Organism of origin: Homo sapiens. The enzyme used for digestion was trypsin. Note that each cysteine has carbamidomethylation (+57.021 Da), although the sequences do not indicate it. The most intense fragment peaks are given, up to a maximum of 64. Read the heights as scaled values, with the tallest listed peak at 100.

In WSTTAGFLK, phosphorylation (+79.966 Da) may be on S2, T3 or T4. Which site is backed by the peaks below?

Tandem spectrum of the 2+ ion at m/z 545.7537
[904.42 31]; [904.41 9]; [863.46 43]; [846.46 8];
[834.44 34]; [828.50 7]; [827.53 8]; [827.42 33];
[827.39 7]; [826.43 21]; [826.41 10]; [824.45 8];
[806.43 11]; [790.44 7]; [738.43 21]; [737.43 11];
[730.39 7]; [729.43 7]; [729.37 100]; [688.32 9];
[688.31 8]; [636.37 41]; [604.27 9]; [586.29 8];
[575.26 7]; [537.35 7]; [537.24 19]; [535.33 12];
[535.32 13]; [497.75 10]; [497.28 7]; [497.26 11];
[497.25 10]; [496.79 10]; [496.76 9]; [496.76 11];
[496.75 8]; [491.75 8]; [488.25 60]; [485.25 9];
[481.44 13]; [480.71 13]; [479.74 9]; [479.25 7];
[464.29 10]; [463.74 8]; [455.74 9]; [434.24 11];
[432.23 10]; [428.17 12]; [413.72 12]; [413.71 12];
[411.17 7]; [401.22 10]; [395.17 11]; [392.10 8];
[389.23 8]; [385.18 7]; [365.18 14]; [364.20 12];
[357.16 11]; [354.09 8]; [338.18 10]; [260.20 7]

S2 carries the modification: WS(ph)TTAGFLK. Take b2+ at 354.09 and y7+ at 737.43: this evidence fits S2 and not T3. S2 accounts for b2+ at 354.09, y6+ at 636.37 and y7+ at 737.43, which T4 cannot do.

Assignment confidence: near certain
Identified fragments: 354.09 = b2+, 357.16 = b3-H3PO4+, 464.29 = y4+, 496.76 = prec-H3PO4++, 497.26 = prec-H3PO4++ isotope, 535.32 = y5+, 537.24 = prec-NH3++, 636.37 = y6+, 737.43 = y7+, 806.43 = y8-H3PO4+, 904.42 = y8+